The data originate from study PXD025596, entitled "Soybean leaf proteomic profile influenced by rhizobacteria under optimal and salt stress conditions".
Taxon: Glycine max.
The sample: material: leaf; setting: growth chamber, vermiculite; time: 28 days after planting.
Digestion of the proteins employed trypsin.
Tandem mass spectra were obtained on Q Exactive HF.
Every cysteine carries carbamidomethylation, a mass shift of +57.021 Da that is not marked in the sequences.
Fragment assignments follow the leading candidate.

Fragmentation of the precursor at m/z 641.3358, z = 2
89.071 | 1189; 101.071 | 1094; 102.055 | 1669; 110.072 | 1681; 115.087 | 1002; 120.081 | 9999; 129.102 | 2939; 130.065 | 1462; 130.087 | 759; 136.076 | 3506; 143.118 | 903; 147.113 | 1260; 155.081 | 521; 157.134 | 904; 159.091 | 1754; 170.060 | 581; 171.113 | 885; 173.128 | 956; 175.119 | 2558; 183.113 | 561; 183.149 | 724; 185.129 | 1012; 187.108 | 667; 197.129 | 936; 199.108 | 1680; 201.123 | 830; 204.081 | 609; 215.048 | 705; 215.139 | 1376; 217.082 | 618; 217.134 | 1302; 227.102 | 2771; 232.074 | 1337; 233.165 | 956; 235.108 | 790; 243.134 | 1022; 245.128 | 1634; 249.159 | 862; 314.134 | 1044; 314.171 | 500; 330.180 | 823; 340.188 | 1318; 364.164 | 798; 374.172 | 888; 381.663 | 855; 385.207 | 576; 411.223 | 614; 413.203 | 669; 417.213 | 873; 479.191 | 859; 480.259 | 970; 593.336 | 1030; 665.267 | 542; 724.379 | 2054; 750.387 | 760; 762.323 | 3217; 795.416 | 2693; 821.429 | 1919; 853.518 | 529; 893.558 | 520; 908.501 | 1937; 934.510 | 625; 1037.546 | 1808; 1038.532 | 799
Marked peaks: immonium E = 102.06, immonium F = 120.08, immonium Y = 136.08, y1 = 175.12, a2 = 217.13, b2 = 245.13, int(ELA) = 314.17, int(PEL) = 340.19, b3 = 374.17, int(PELA) = 411.22, y4 = 480.26, y5 = 593.34, y6 = 724.38, y7 = 795.42, y8 = 908.50, y9 = 1037.55
Peptide: FPELAMIYAAR (confidence 99%)
Calculated mass: 1280.6587 Da; Error: -1.3 ppm; Share of listed intensity explained: 40%; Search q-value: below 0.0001